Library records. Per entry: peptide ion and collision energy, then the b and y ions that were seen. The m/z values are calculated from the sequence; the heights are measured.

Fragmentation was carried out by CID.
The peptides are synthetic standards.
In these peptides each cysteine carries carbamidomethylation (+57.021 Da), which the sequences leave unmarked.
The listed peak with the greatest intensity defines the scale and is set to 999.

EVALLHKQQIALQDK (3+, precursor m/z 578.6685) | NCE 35
262.140 45 y2
300.155 45 b3
413.239 45 b4
472.264 45 y8++
503.282 409 y4
524.301 45 b9++
536.311 318 y9++
574.320 182 y5
604.841 590 y10++
661.383 545 y11++
663.382 45 b6
687.404 136 y6
717.925 182 y12++
753.444 999 y13++
794.446 182 b14++
815.462 45 y7

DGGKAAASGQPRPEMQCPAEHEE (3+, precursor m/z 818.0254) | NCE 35
277.103 10 y2
358.172 50 b4
414.162 160 y3
429.209 80 b5
500.246 70 b6
543.205 50 y4
548.778 30 b12++
571.283 50 b7
597.305 20 b13++
614.242 20 y5
658.315 30 b8
661.826 70 b14++
678.763 30 y11++
711.294 200 y6
715.337 10 b9
727.346 20 b15++
756.814 20 y12++
791.376 120 b16++
805.340 190 y13++
843.396 40 b10
869.370 20 y14++
871.325 180 y7
897.880 230 y15++
919.917 20 b18++
940.448 30 b11
941.396 370 y16++
955.436 100 b19++
976.915 529 y17++
1012.433 829 y18++
1019.957 330 b20++
1047.952 999 y19++
1088.487 60 b21++
1096.549 10 b12
1130.424 40 y9
1356.520 50 y11

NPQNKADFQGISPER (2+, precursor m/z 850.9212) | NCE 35
340.162 70 b3
384.685 20 b7++
401.214 160 y3
454.204 50 b4
458.220 10 b8++
488.246 490 y4
522.249 20 b9++
582.299 70 b5
601.330 50 y5
624.323 70 y11++
653.337 90 b6
658.352 320 y6
681.344 100 y12++
745.373 340 y13++
763.865 20 b14++
768.363 240 b7
786.410 250 y7
793.900 999 y14++
915.432 50 b8
933.479 589 y8
1043.490 80 b9
1048.506 390 y9
1100.512 50 b10
1119.543 779 y10
1213.596 250 b11
1247.638 240 y11
1300.628 90 b12
1361.681 450 y12
1397.681 30 b13
1489.739 30 y13
1526.723 100 b14